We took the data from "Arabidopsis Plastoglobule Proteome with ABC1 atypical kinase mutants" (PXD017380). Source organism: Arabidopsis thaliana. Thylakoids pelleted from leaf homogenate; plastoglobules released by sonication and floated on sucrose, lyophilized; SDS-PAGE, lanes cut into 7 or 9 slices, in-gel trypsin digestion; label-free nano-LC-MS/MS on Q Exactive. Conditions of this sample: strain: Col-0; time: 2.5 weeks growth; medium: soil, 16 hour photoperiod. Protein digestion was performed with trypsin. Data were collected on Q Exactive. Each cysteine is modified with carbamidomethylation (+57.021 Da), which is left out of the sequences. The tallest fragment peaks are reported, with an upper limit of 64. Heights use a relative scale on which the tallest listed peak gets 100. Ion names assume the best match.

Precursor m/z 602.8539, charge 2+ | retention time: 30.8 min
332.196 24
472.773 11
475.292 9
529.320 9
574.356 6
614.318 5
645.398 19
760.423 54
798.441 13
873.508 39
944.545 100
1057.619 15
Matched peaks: 475.292: y4 | 574.356: y5 | 645.398: y6 | 760.423: y7 | 873.508: y8 | 944.545: y9 | 472.773: y9^2 | 1057.619: y10 | 529.320: y10^2 | 332.196: b3
Best match: FLAIDAVEKAK (almost certain)
Elemental formula: C56H93N13O16; Monoisotopic mass: 1203.6863 Da; Precursor error: +5.7 ppm; Bonds covered: 7 of 10; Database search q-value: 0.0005